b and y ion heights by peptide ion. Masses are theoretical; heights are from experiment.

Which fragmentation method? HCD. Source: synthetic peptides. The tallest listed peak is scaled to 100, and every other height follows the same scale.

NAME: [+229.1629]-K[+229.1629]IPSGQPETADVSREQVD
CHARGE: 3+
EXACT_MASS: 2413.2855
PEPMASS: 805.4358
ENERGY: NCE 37
         idx         mass       I(rel)   assignment
===================================================
           1      134.045            4           y1
           2      233.113            4           y2
           3      294.218           37         b1++
           4      350.760           34         b2++
           5      399.286            2         b3++
           6      442.802           21         b4++
           7      471.313           30         b5++
           8      535.342          100         b6++
           9      587.428           51           b1
          10      646.315            3           y5
          11      648.390           26         b8++
          12      673.315            4        y12++
          13      698.914           11         b9++
          14      700.512           30           b2
          15      733.348           14           y6
          16      791.946           33        b11++
          17      832.416           54           y7
          18      841.480            4        b12++
          19      884.597            7           b4
          20      884.996            3        b13++
          21      941.618           12           b5
          22      947.443           16           y8
          23     1018.480           18           y9
          24     1069.677           21           b6
          25     1119.528           29          y10
          26     1248.570           10          y11
          27     1345.623           38          y12
          28     1530.703            2          y14
          29     1714.788            4          y16

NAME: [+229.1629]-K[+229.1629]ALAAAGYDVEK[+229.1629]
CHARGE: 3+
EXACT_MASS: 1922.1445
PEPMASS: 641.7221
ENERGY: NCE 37
         idx         mass       I(rel)   assignment
===================================================
           1      376.276           44           y1
           2      421.797           37         b4++
           3      457.315           60         b5++
           4      492.834           47         b6++
           5      505.318           52           y2
           6      521.345           57         b7++
           7      602.876           19         b8++
           8      604.387           48           y3
           9      633.351            1        y10++
          10      660.390          100         b9++
          11      709.924           11        b10++
          12      719.414           35           y4
          13      774.445           11        b11++
          14      842.586            4           b4
          15      882.477           11           y5
          16      913.624            7           b5
          17      939.498           21           y6
          18      984.661            5           b6
          19     1010.536           11           y7
          20     1041.682            6           b7
          21     1081.573            4           y8
          22     1204.745            1           b8
          23     1319.772            7           b9
          24     1547.883            1          b11

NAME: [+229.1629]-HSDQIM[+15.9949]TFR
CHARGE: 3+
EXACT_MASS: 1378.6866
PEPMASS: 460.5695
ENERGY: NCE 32
         idx         mass       I(rel)   assignment
===================================================
           1      175.119           21           y1
           2      184.118           19         b1++
           3      227.634           13         b2++
           4      285.148          100         b3++
           5      322.187           18           y2
           6      342.181            6         y5++
           7      349.177           94         b4++
           8      367.229           48           b1
           9      405.719            7         b5++
          10      406.210            8         y6++
          11      423.235           56           y3
          12      454.261           14           b2
          13      569.288           98           b3
          14      570.270           87           y4
          15      683.354           22           y5
          16      697.347           80           b4
          17      810.431            6           b5
          18      811.413            8           y6
          19      926.440            1           y7

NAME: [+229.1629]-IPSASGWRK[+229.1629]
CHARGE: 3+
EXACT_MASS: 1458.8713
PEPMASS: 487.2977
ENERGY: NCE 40
         idx         mass       I(rel)   assignment
===================================================
           1      266.692            1         y2++
           2      343.254           55           b1
           3      359.732            2         y3++
           4      376.276           33           y1
           5      388.242            2         y4++
           6      431.758            1         y5++
           7      440.307            1           b2
           8      467.277            3         y6++
           9      510.793            5         y7++
          10      527.339           14           b3
          11      542.809            3         b8++
          12      559.319          100         y8++
          13      598.376           10           b4
          14      685.408            5           b5
          15      742.430           10           b6
          16      775.478            2           y4
          17      862.510            2           y5
          18      933.547            2           y6
          19     1020.579            5           y7
          20     1117.632           14           y8

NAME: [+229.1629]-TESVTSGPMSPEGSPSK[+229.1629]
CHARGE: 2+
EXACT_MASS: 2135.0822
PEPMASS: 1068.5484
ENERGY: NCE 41
         idx         mass       I(rel)   assignment
===================================================
           1      331.218           46           b1
           2      376.276           46           y1
           3      460.260           88           b2
           4      463.308           12           y2
           5      547.292          100           b3
           6      560.361           63           y3
           7      646.361           39           b4
           8      647.393           16           y4
           9      704.414           18           y5
          10      747.409           24           b5
          11      833.457            4           y6
          12      834.441           16           b6
          13      891.462           22           b7
          14      930.509           16           y7
          15      988.515            4           b8

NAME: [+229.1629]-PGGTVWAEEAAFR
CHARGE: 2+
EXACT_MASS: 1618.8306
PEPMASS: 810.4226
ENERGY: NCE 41
         idx         mass       I(rel)   assignment
===================================================
           1      175.119           95           y1
           2      322.187           15           y2
           3      327.223            2           b1
           4      384.244           16           b2
           5      393.224           15           y3
           6      441.266           19           b3
           7      464.262           79           y4
           8      542.314           58           b4
           9      593.304           45           y5
          10      641.382          100           b5
          11      722.347            9           y6
          12      793.384           18           y7
          13      827.461           42           b6
          14      898.498           28           b7
          15      979.463           17           y8
          16     1027.541           22           b8
          17     1078.532            8           y9
          18     1156.584           13           b9
          19     1179.579            4          y10
          20     1227.621            6          b10
          21     1236.601            4          y11
          22     1293.622            8          y12
          23     1298.658            2          b11

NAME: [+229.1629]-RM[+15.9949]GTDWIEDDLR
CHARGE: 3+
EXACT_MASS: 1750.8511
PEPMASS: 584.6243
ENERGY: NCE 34
         idx         mass       I(rel)   assignment
===================================================
           1      175.119            9           y1
           2      288.203          100           y2
           3      403.230            6           y3
           4      403.705           25         b5++
           5      496.745            3         b6++
           6      518.257            3           y4
           7      553.287            3         b7++
           8      617.808            2         b8++
           9      647.299            8           y5
          10      675.321            4         b9++
          11      732.835           23        b10++
          12      760.384            4           y6
          13      789.377            2        b11++
          14      946.463           10           y7

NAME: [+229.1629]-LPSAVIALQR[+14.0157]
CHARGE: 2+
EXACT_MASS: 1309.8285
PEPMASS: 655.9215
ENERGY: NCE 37
         idx         mass       I(rel)   assignment
===================================================
           1      189.135           36           y1
           2      317.193            4           y2
           3      343.254          100           b1
           4      430.277            3           y3
           5      440.307            2           b2
           6      501.314            4           y4
           7      527.339            3           b3
           8      598.376           12           b4
           9      614.398            5           y5
          10      697.445           19           b5
          11      784.504            3           y7
          12      810.529            7           b6
          13      871.536            3           y8
          14      881.566            7           b7
          15      968.589           40           y9
          16      994.650            2           b8

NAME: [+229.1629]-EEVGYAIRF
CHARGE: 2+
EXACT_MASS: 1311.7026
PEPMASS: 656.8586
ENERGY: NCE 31
         idx         mass       I(rel)   assignment
===================================================
           1      166.086           16           y1
           2      359.213           30           b1
           3      488.255           32           b2
           4      574.319           66         b8++
           5      587.324           18           b3
           6      644.345           34           b4
           7      726.393           24           y6
           8      807.409           54           b5
           9      825.462           36           y7
          10      878.446          100           b6
          11      954.504           27           y8
          12      991.530           38           b7

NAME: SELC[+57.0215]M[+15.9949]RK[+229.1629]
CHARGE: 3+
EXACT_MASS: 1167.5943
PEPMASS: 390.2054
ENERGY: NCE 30
         idx         mass       I(rel)   assignment
===================================================
           1      217.082           41           b2
           2      266.692            5         y2++
           3      340.210           10         y3++
           4      376.276           15           y1
           5      420.225           44         y4++
           6      476.767          100         y5++
           7      541.288           17         y6++

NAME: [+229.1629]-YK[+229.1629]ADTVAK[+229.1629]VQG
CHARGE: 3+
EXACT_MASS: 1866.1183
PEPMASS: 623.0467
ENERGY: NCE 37
         idx         mass       I(rel)   assignment
===================================================
           1      204.098            2           y2
           2      303.166            1           y3
           3      375.749            6         b2++
           4      393.234            6           b1
           5      411.268            4         b3++
           6      468.781          100         b4++
           7      519.305           19         b5++
           8      568.839           17         b6++
           9      604.358           20         b7++
          10      660.424           11           y4
          11      731.461           28           y5
          12      737.953            9        y10++
          13      782.987            8         b8++
          14      830.530           11           y6
          15      832.521            4         b9++
          16      931.577           41           y7
          17      936.555           11           b4
          18     1037.603            6           b5
          19     1046.604            8           y8
          20     1117.641            7           y9
          21     1136.672            6           b6
          22     1207.709            9           b7

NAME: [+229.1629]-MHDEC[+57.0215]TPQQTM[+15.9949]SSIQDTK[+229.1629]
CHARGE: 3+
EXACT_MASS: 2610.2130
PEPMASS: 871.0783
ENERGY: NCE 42
         idx         mass       I(rel)   assignment
===================================================
           1      249.638            8         b2++
           2      307.152           23         b3++
           3      361.211           35           b1
           4      371.673           45         b4++
           5      376.276           43           y1
           6      451.689           17         b5++
           7      477.323          100           y2
           8      498.270           27           b2
           9      502.212            4         b6++
          10      592.350           44           y3
          11      613.297           76           b3
          12      614.768            4         b8++
          13      720.409           44           y4
          14      742.339           42           b4
          15      833.493           17           y5
          16      902.370           37           b5
          17      920.525           15           y6
          18     1003.417           33           b6
          19     1007.557           18           y7
          20     1228.529            6           b8